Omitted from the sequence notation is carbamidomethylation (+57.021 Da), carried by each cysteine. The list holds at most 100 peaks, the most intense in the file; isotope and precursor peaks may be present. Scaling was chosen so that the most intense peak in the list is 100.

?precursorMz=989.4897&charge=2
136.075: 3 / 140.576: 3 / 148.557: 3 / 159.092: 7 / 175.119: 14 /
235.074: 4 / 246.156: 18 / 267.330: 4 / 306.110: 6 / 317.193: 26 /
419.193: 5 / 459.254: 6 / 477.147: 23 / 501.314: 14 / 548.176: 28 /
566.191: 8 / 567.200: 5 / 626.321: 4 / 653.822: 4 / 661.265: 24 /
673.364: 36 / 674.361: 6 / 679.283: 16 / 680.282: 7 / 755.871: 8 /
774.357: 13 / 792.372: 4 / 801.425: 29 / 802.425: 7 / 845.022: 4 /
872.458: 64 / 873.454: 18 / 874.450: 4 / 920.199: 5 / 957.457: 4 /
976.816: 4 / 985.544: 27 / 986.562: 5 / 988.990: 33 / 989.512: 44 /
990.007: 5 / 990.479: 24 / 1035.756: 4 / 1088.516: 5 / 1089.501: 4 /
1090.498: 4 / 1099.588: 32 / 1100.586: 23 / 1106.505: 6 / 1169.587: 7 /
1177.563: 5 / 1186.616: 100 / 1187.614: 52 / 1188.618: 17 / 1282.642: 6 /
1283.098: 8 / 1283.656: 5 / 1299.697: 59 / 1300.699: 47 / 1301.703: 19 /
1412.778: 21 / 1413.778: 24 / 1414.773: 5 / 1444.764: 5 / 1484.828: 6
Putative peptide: EMSM[Oxidation]ALLSNLAQGDALAAR
Chance of being right: 80%
Other candidates: EM[Oxidation]SMALLSNLAQGDALAAR - 20%
Localization is not certain.
Protein match: AT-rich interactive domain-containing protein 1B (ARID1B, Q8NFD5)
Position in protein: 2199-2217
Measured neutral mass: 1976.965 Da
Identified fragments under the best match: 175.119: y1 | 235.074: internal SM[Oxidation] | 246.156: y2 | 306.110: internal SM[Oxidation]A | 317.193: y3 | 419.193: internal SM[Oxidation]AL | 477.147: b4-H2O | 501.314: y5 | 548.176: b5-H2O | 566.191: b5 | 567.200: b5 13C | 661.265: b6-H2O | 673.364: y7 | 679.283: b6 | 680.282: b6 13C | 774.357: b7-H2O | 792.372: b7 | 801.425: y8 | 802.425: y8 13C | 872.458: y9 | 873.454: y9 13C | 874.450: y9 13C2 | 985.544: y10 | 1088.516: b10-H2O | 1089.501: b10-NH3 | 1090.498: b10-NH3 13C | 1099.588: y11 | 1100.586: y11 13C | 1106.505: b10 | 1169.587: y12-NH3 | 1177.563: b11 | 1186.616: y12 | 1187.614: y12 13C | 1188.618: y12 13C2 | 1299.697: y13 | 1300.699: y13 13C | 1301.703: y13 13C2 | 1412.778: y14 | 1413.778: y14 13C | 1414.773: y14 13C2

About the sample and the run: The sample was taken from Homo sapiens. Proteins were digested with trypsin. Ions fragmented via HCD.